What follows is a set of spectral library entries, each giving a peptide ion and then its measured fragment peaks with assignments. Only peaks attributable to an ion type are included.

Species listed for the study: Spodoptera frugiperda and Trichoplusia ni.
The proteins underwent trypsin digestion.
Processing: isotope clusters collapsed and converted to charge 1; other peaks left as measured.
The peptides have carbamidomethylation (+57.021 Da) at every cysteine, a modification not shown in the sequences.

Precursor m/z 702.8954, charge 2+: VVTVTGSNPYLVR
136.076 3 immonium Y
171.149 21 a2
173.128 16 internal VT-28
175.119 10 y1
199.145 16 b2
201.124 11 internal VT
282.183 20 b3-18
300.192 13 b3
381.253 3 b4-18
647.388 17 y5
761.428 4 y6
848.458 8 y7
905.484 42 y8
988.524 4 y9-18
1006.533 100 y9
1105.599 14 y10
1206.647 49 y11
Probability correct: 0.99